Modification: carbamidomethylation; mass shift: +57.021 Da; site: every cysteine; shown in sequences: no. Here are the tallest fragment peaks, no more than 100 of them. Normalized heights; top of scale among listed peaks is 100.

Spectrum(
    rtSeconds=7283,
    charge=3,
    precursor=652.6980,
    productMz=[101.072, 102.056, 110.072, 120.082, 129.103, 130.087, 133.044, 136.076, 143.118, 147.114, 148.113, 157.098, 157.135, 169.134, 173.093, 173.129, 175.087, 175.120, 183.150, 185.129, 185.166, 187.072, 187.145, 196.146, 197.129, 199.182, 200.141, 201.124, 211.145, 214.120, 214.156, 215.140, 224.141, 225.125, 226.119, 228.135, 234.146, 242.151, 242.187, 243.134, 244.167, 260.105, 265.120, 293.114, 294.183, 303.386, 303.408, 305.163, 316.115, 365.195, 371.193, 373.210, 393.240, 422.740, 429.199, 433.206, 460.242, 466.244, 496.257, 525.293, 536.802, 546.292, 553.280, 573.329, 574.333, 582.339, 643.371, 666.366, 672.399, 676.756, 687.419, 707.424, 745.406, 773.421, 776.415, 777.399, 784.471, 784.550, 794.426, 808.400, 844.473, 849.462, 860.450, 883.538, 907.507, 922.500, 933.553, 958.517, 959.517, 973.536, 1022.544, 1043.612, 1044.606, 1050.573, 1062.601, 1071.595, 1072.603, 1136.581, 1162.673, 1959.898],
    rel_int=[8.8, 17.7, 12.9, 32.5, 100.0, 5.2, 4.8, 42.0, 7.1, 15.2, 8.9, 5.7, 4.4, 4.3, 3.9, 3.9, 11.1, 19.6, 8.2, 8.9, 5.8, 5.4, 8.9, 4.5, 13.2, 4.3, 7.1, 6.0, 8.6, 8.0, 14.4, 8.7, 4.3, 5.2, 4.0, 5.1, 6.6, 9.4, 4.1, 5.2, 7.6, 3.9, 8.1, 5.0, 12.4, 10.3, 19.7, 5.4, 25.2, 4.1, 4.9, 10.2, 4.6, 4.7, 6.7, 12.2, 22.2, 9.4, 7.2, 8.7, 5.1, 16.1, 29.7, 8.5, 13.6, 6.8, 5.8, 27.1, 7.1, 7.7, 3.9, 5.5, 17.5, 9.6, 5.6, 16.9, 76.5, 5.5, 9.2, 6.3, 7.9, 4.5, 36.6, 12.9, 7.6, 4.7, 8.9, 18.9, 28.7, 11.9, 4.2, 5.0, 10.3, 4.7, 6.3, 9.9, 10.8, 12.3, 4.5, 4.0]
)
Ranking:
1. IKLNHTLNDLQIGW[Oxidation]FK, 90%
Modified residues: oxidation on W14 | Formula: C91H142N24O24 | Calculated mass: 1955.0629 Da | Precursor error: +4.7 ppm | Bonds covered: 11 of 15 | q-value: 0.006 | From protein: Aconitate hydratase, mitochondrial (mAcon1, Q9VIE8) | Organism: Drosophila melanogaster | Neutral mass: 1955.072 Da | Order not fixed by the main ion series: I1-K2, L3-T6
Explained peaks: [(147.114, "y1 +K"), (294.183, "y2 +F"), (496.257, "y3 +W[Oxidation]"), (553.280, "y4 +G"), (666.366, "y5 +I"), (794.426, "y6 +Q"), (907.507, "y7 +L"), (1022.544, "y8 +D"), (1136.581, "y9 +N"), (242.187, "b2 +IK"), (707.424, "b6"), (525.293, "b9++ +LND"), (1162.673, "b10 +L"), (129.103, "y1-H2O"), (130.087, "y1-NH3"), (777.399, "y6-NH3"), (169.134, "b3-H2O++"), (573.329, "b10-NH3++"), (101.072, "imm Q"), (110.072, "imm H"), (120.082, "imm F")]

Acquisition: Organism: Drosophila melanogaster. Protease for the digest: trypsin. Ions fragmented via HCD.